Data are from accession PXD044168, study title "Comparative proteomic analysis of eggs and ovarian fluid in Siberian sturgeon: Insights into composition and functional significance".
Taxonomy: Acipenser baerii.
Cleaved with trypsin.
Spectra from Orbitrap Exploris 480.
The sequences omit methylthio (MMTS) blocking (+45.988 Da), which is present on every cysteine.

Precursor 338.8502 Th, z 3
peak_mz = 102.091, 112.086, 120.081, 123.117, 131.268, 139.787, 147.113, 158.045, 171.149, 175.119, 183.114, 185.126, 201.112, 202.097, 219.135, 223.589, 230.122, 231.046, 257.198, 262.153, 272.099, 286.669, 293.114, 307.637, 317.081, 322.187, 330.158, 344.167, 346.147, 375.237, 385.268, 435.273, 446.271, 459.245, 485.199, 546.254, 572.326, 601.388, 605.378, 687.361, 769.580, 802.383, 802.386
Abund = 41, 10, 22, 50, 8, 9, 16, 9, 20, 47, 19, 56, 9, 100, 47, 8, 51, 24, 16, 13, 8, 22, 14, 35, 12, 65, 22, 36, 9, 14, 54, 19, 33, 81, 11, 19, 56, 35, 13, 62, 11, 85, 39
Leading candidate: VLDDLHFR 99%
Modifications: none | Formula: C46H71N13O13 | Calculated monoisotopic mass: 1013.5294 Da | Matched intensity: 34% | Backbone bonds with an ion: 6 of 7 | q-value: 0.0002 | Protein match: UDP-glucose 6-dehydrogenase (EOD39_6744, A0A444U956) | Residues: 1866-1873 | Stretches of unproven order: V1-L2
Ions assigned:
| m/z | ion |
|---|---|
| 802.383 | y6 |
| 459.245 | y3 |
| 322.187 | y2 |
| 687.361 | y5 |
| 572.326 | y4 |
| 175.119 | y1 |
| 120.081 | imm(F) |
| 286.669 | y4++ |
| 112.086 | imm(R-NH3) |